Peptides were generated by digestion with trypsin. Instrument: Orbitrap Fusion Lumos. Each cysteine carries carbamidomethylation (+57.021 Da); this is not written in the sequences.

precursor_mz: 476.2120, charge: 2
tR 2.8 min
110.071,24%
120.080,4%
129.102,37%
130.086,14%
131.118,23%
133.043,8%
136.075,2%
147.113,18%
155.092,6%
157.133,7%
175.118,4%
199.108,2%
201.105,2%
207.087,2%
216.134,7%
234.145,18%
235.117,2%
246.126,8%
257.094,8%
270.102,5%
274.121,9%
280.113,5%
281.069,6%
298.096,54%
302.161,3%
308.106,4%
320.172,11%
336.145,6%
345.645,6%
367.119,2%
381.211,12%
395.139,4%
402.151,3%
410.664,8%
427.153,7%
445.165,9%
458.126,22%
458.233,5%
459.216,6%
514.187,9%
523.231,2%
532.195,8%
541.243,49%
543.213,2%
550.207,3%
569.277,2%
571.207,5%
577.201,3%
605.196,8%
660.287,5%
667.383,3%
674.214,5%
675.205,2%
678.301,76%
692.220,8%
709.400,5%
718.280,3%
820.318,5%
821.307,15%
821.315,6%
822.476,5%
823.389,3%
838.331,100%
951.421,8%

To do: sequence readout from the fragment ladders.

The precursor ion (m/z 476.2120, charge 2+) has a neutral mass of 950.409 Da.

Starting from water plus a proton (19.018), the y series reads from the C-terminus:
y1 147.113: +128.095 = K
y2 234.145: +87.032 = S
y3 381.211: +147.066 = F
y4 541.243: +160.032 = C(+57.02)
y5 678.301: +137.058 = H
y6 838.331: +160.030 = C(+57.02)
Whole peptide (MH+) minus the last y ion: 113.09 = L/I

The b series goes from the N-terminus, and its starting value is a proton (1.007):
b2 274.121: +273.114 = a gap (could be C(+57.02) + L/I, or S + W, in either order)
b4 571.207: +297.086 = a gap (could be C(+57.02) + H, in either order)
b5 718.280: +147.073 = F
From the final b ion to the full peptide (MH+, water subtracted): 215.13 = a gap (could be K + S, in either order)

Match: ICHCFSK, calculated mass 950.410 Da. Caveat: nothing in these steps tells L from I.

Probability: 99%
Fragment assignments: {"y6": 838.331, "y5": 678.301, "int. CH": 298.096, "y4": 541.243, "y1-H2O": 129.102, "imm. H": 110.071, "int. CHC": 458.126, "y2": 234.145, "y1": 147.113, "y6-NH3": 821.307, "y1-NH3": 130.086, "y3": 381.211, "b2": 274.121, "int. HCF": 445.165, "a2": 246.126, "imm. C(cam)": 133.043, "prec": 951.421, "y6-H2O++": 410.664, "int. CHCF": 605.196, "int. HCFS": 532.195, "y2-H2O": 216.134, "b4": 571.207, "int. CH-CO": 270.102, "y5-H2O": 660.287, "y6-H2O": 820.318, "int. CFS": 395.139, "int. CF": 308.106, "imm. F": 120.080, "b5": 718.280, "y4-H2O": 523.231, "a4": 543.213}